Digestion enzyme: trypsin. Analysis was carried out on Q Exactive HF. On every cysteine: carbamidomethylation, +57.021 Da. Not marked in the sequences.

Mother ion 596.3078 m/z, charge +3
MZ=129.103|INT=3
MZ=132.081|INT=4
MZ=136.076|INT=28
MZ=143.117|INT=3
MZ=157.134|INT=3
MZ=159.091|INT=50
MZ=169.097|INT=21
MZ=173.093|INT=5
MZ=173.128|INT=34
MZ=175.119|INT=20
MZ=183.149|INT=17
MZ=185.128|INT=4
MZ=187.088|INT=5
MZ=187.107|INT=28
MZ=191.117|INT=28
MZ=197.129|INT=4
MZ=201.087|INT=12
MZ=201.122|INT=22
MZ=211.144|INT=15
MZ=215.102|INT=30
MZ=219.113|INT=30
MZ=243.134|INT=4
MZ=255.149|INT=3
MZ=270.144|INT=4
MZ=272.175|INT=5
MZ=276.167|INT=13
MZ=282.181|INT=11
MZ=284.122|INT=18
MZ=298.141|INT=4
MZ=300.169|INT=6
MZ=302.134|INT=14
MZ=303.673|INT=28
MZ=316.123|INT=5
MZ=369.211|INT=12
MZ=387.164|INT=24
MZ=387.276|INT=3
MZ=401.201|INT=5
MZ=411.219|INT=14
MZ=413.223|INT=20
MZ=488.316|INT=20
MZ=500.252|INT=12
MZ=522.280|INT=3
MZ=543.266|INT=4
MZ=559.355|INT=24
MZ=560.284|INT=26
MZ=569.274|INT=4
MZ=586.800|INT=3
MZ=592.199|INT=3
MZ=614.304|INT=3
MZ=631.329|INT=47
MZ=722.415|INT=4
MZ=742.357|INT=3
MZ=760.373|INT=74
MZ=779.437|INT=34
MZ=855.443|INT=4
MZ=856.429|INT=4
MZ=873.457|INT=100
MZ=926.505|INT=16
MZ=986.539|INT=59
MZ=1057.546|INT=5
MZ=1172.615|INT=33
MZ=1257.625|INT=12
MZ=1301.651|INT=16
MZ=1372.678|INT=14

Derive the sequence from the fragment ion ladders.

Neutral precursor mass: 1785.902 Da, from m/z 596.3078 at charge 3+.

Beginning at water plus a proton (19.018), read the y ions from the C-terminus:
y1 175.119: +156.101 = R
y2 276.167: +101.048 = T
y3 413.223: +137.056 = H
y4 560.284: +147.061 = F
y5 631.329: +71.045 = A
y6 760.373: +129.044 = E
y7 873.457: +113.084 = L/I
y8 986.539: +113.082 = L/I
y9 1172.615: +186.076 = W
y10 1301.651: +129.036 = E
y11 1372.678: +71.027 = A
From the end of the y ladder to the whole peptide (MH+): 414.23 = residues not identified by this step

Reading from the N-terminal end, the b series starts at a proton (1.007):
b2 215.102: +214.095 = a mass that would fit D + V
b3 302.134: +87.032 = S

Joining the ladders at b 302.134 and y 1372.678: 113.10 = L/I

So far the sequence reads [gap 214.095]SLAEWLLEAFHTR, with masses in place of the unread parts. Each L may be isoleucine.

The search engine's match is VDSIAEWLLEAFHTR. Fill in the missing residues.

Gap 214.095 -> VD (214.095)
Its calculated mass is 1785.905 Da, and the precursor gives 1785.902.

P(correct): 99%
Labelled peaks:
175.119: y1
276.167: y2
413.223: y3
560.284: y4
631.329: y5
760.373: y6
873.457: y7
986.539: y8
1172.615: y9
1301.651: y10
1372.678: y11
215.102: b2
302.134: b3
543.266: y4-NH3
614.304: y5-NH3
742.357: y6-H2O
855.443: y7-H2O
856.429: y7-NH3
284.122: b3-H2O
187.107: a2
157.134: IA-CO internal
173.093: AE-CO internal
173.128: SI-CO internal
185.128: IA internal
191.117: AF-CO internal
201.087: AE internal
201.122: SI internal
219.113: AF internal
243.134: LE internal
272.175: WL-CO internal
300.169: WL internal
387.164: AEW internal
401.201: SIAE internal
500.252: IAEW internal
159.091: imm W